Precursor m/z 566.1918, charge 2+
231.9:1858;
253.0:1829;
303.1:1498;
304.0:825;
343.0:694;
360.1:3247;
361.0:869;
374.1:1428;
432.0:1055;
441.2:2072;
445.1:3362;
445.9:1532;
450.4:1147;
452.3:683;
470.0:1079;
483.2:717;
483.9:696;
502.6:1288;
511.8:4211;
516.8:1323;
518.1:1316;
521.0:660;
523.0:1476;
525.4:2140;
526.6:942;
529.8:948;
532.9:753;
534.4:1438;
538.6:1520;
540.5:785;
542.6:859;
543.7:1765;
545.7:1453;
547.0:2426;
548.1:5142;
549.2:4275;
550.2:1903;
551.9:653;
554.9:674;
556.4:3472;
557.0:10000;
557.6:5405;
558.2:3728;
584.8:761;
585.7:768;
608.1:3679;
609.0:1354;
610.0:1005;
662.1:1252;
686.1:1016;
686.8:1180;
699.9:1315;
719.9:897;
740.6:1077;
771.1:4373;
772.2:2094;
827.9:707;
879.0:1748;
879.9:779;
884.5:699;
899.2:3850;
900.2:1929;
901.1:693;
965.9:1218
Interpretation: C[Carbamidomethyl]GTLDDGC[Carbamidomethyl]SM[Oxidation]
Chance of being right: 45%
Labelled peaks:
231.9:1858 [?];
253.0:1829 [y2];
303.1:1498 [?];
304.0:825 [?];
343.0:694 [?];
360.1:3247 [?];
361.0:869 [?];
374.1:1428 [?];
432.0:1055 [b4];
441.2:2072 [?];
445.1:3362 [?];
445.9:1532 [?];
450.4:1147 [?];
452.3:683 [?];
470.0:1079 [y4];
483.2:717 [?];
483.9:696 [?];
502.6:1288 [?];
511.8:4211 [?];
516.8:1323 [?];
518.1:1316 [?];
521.0:660 [?];
523.0:1476 [?];
525.4:2140 [?];
526.6:942 [?];
529.8:948 [?];
532.9:753 [?];
534.4:1438 [?];
538.6:1520 [?];
540.5:785 [?];
542.6:859 [?];
543.7:1765 [?];
545.7:1453 [?];
547.0:2426 [b5];
548.1:5142 [?];
549.2:4275 [?];
550.2:1903 [?];
551.9:653 [?];
554.9:674 [?];
556.4:3472 [?];
557.0:10000 [prec-H2O 2+];
557.6:5405 [?];
558.2:3728 [?];
584.8:761 [y5];
585.7:768 [?];
608.1:3679 [?];
609.0:1354 [?];
610.0:1005 [?];
662.1:1252 [b6];
686.1:1016 [?];
686.8:1180 [?];
699.9:1315 [y6];
719.9:897 [?];
740.6:1077 [?];
771.1:4373 [?];
772.2:2094 [?];
827.9:707 [?];
879.0:1748 [b8];
879.9:779 [b8 isotope];
884.5:699 [?];
899.2:3850 [?];
900.2:1929 [?];
901.1:693 [?];
965.9:1218 [?]

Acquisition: The protease used was trypsin. The spectra were recorded with CID fragmentation. MS2 resolution: low (0.5 m/z tolerance).